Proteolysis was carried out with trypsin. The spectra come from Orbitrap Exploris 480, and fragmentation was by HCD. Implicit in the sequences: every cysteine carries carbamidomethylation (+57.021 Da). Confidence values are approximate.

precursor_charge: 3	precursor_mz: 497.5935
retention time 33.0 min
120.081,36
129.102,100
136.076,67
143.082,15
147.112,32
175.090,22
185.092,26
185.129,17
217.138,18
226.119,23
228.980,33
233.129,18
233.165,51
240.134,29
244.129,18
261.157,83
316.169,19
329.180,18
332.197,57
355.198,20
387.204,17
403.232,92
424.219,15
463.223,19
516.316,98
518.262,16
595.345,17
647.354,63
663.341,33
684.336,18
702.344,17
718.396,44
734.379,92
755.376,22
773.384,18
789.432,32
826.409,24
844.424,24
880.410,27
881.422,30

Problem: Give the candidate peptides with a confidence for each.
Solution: EKPSPYAAMLAANK - 99%

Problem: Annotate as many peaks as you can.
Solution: 129.10 y1-H2O, 136.08 imm Y, 143.08 int AA, 147.11 y1, 185.09 int PS, 185.13 int LA, 240.13 b2-H2O, 244.13 y2-NH3, 261.16 y2, 316.17 int AML, 332.20 y3, 355.20 b3, 387.20 int AAML, 403.23 y4, 424.22 b4-H2O, 516.32 y5, 647.35 y6, 684.34 b6-H2O, 702.34 b6, 718.40 y7, 755.38 b7-H2O, 773.38 b7, 789.43 y8, 826.41 b8-H2O, 844.42 b8